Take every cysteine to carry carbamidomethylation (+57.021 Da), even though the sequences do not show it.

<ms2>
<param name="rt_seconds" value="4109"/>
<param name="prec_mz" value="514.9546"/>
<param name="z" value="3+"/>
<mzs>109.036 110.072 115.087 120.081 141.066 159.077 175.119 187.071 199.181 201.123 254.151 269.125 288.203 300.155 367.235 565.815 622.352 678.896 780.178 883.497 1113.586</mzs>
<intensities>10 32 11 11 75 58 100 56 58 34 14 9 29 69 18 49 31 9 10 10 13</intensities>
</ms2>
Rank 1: ADLITEDERLVLR
ID confidence: 90%
Competing matches: -
Modified residues: none
Chemical formula: C66H115N19O23
Precursor mass error: +0.4 ppm
Measured neutral mass: 1541.842 Da
Order taken from the database: A1-D2, T5-V11
Assignments: y1 = 175.12, y2 = 288.20, y9++ = 565.82, y10++ = 622.35, y11++ = 678.90, b2 = 187.07, b3 = 300.16, y7-NH3 = 883.50, y9-NH3 = 1113.59, a2 = 159.08

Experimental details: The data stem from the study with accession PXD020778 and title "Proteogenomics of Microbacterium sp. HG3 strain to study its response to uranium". The sample was sourced from Microbacterium sp. Sample conditions: strain: HG3. Protein cleavage by trypsin. Measurements were performed with Q Exactive HF as the instrument.